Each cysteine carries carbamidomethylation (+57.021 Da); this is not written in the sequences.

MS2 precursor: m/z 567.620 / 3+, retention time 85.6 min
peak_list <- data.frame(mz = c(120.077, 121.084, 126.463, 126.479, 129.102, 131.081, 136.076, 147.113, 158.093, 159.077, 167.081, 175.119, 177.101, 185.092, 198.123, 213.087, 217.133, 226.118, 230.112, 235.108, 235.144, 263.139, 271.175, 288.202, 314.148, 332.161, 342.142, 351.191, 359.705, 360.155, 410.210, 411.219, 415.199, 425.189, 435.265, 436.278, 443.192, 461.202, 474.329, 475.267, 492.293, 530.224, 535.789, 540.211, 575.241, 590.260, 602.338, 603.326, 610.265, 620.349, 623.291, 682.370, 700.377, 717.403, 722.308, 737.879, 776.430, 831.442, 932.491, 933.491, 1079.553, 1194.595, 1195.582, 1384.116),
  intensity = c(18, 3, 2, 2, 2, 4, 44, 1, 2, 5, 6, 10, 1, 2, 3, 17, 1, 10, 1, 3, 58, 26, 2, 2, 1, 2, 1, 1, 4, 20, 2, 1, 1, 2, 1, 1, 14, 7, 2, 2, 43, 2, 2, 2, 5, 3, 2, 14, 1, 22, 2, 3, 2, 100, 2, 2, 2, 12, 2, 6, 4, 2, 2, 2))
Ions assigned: y1 +R (175.12), y2 +L (288.20), y3 +F (435.27), y4 +G (492.29), y5 +Q (620.35), y6 +P (717.40), y7 +N (831.44), y8 +T (932.49), y9 +F (1079.55), y10 +D (1194.60), b2 +YV (263.14), b3 +F (410.21), y1-NH3 (158.09), y2-NH3 (271.18), y4-NH3 (475.27), y5-NH3 (603.33), y6-NH3 (700.38), a2 (235.14), PD-CO internal (185.09), PQ-CO internal (198.12), PD internal (213.09), PQ internal (226.12), FPD internal (360.16), PDFT internal (461.20), PDFTN internal (575.24), immonium Y (136.08)
Candidate peptides: {"YVFPDFTNPQGFLR": 0.99}
PTMs: none; Calculated mass: 1699.8358 Da; Intensity explained: 79%; Bond coverage: 12 of 13; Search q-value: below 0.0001; From protein: Importin N-terminal domain-containing protein (SMACR_05388, A0A8S8ZIZ8); Order not shown by the fragments: Y1-V2

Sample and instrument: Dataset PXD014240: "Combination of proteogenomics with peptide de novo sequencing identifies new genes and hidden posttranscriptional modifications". Species sampled: Sordaria macrospora. The proteins were cleaved with trypsin.